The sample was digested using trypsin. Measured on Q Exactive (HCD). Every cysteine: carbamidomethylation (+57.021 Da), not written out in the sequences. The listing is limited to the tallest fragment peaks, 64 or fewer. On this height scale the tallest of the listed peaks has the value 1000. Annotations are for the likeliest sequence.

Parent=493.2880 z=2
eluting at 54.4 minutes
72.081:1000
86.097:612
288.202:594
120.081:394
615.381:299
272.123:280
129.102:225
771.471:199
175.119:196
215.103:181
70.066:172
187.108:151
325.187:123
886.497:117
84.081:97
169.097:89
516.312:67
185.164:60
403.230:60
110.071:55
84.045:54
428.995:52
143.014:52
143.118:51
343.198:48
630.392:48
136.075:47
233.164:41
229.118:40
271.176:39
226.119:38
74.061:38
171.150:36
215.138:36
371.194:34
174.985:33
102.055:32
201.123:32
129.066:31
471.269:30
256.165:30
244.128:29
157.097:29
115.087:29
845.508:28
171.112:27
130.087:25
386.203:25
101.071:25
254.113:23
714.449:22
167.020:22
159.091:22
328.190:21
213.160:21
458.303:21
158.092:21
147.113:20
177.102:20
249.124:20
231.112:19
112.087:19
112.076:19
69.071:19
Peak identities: 72.08 = immonium V; 86.10 = immonium L/I; 112.09 = immonium R-NH3; 129.10 = int(GV-CO); 157.10 = int(GV); 158.09 = y1-NH3+; 175.12 = y1+; 185.16 = int(VI-CO); 187.11 = a2+; 201.12 = int(ID-CO); 213.16 = int(VI); 215.10 = b2+; 229.12 = int(ID); 244.13 = a3+; 254.11 = b3-H2O+; 256.17 = int(GVV); 271.18 = y2-NH3+; 272.12 = b3+; 288.20 = y2+; 343.20 = a4+; 371.19 = b4+; 386.20 = y3-NH3+; 403.23 = y3+; 516.31 = y4+; 615.38 = y5+; 714.45 = y6+; 771.47 = y7+; 886.50 = y8+
Top candidate: VDGVVIDLR (prob. 99%)
Chemical formula: C43H76N12O14 | Mass error: +1.1 ppm | Matched intensity: 70% | Bond coverage: 8 of 8 | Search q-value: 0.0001